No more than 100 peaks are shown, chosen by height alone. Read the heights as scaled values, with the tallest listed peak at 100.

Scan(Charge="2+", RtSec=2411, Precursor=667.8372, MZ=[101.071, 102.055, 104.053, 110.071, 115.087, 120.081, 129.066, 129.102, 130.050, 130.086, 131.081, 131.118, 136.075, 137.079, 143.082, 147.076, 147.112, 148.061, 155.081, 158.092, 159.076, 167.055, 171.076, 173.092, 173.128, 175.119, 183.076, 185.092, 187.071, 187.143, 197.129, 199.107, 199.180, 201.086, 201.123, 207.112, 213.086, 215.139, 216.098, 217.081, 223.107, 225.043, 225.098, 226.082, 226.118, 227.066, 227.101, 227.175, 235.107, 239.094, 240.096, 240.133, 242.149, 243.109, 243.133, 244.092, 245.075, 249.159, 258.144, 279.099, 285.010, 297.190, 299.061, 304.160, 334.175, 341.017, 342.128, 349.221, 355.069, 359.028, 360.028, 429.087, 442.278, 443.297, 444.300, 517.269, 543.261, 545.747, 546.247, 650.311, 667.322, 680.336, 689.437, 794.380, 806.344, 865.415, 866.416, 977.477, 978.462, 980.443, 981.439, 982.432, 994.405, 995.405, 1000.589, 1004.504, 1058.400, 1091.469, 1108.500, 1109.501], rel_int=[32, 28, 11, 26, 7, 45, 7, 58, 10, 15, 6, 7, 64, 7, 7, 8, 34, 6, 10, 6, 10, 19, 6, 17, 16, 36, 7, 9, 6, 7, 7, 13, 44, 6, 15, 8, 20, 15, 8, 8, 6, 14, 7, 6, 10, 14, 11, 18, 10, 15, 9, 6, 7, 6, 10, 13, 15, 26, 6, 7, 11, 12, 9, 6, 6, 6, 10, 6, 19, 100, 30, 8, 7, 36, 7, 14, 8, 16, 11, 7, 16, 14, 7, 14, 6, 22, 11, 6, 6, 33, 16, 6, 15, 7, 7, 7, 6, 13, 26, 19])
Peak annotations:
| m/z | ion |
|---|---|
| 175.119 | y1 +R |
| 304.160 | y2 +E |
| 517.269 | y4 +NV |
| 680.336 | y5 +Y |
| 794.380 | y6 +N |
| 865.415 | y7 +A |
| 980.443 | y8 +D |
| 1108.500 | y9 +Q |
| 227.175 | b2 +LL |
| 158.092 | y1-NH3 |
| 1091.469 | y9-NH3 |
| 545.747 | y9-H2O++ |
| 199.180 | a2 |
| 101.071 | Q immonium |
| 102.055 | E immonium |
| 136.075 | Y immonium |
| 137.079 | Y immonium isotope |
| 546.247 | y9-H2O++ isotope |
| 866.416 | y7 isotope |
| 981.439 | y8 isotope |
| 1109.501 | y9 isotope |
Peptide matches: {"LLQDANYNVER": "99%"}
Modified residues: none
Formula: C57H91N17O20
Monoisotopic mass: 1333.6626 Da
Bond coverage: 8 of 10
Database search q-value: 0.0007
Source protein: Caseinolytic protease chaperone subunit, isoform C (ClpX, A0A0B4LID7)
Taxon: Drosophila melanogaster
Neutral mass: 1333.660 Da
Residues whose order the peaks leave open: N8-V9

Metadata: Source organism: Drosophila melanogaster. The protease used was trypsin. Measured on Q Exactive (HCD).